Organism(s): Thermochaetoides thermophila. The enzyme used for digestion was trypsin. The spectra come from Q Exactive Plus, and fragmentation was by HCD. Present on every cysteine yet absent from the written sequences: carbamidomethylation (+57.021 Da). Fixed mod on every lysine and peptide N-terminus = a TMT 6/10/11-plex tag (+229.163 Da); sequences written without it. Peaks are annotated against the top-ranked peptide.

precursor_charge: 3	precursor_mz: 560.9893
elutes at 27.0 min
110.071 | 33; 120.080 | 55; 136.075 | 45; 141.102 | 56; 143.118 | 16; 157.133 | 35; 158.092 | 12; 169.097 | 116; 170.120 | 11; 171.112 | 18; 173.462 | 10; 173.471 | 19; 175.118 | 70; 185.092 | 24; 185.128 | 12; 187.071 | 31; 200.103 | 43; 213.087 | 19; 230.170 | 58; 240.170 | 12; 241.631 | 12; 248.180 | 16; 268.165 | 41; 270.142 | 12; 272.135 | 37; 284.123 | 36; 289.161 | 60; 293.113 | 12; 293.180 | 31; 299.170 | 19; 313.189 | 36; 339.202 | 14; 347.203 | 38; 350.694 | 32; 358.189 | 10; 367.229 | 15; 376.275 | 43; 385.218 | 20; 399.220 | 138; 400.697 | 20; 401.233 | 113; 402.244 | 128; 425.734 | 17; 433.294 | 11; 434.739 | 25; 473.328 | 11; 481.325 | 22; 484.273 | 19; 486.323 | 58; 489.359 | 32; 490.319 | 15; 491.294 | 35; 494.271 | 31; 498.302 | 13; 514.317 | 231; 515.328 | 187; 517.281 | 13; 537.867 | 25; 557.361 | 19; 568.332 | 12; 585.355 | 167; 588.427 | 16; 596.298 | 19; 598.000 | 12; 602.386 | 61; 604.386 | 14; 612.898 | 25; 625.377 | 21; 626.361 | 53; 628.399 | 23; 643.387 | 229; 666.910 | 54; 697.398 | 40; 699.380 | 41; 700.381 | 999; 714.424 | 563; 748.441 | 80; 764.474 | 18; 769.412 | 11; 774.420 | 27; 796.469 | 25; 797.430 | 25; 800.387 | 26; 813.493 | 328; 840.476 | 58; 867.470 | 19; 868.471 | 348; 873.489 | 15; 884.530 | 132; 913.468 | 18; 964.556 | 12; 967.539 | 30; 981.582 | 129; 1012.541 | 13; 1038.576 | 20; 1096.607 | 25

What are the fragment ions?
b5 700.381, y6 714.424, b7 868.471, y7 813.493, b3 514.317, y5 643.387, y4 515.328, b4 585.355, y8 884.530, y9 981.582, y3 402.244, int PA 169.097, b2 401.233, y1 175.118, y2 289.161, a7 840.476, whole tag 230.170, a3 486.323, int PA-CO 141.102, y5-NH3 626.361, int AQ 200.103, int PAV 268.165, y6-NH3 697.398, y2-NH3 272.135, int ADP 284.123, y9++ 491.294, int LA-CO 157.133, int AD 187.071, b8 967.539, y7-NH3 796.469, y10 1096.607, b6 797.430, int DP-CO 185.092, y3-NH3 385.218, b9 1038.576, int NLA 299.170, a4 557.361, int DP 213.087, int AV 171.112, int AV-CO 143.118, int PAVA 339.202, y4-NH3 498.302, y1-NH3 158.092, y9-NH3 964.556, b4-NH3 568.332, int LA 185.128

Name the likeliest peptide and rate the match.
GNLADPAVAQLLNR [99%]

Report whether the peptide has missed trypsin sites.
Missed cleavages: none.

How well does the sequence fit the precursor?
Referenced to the computed m/z of 560.9913, the error is -3.6 ppm.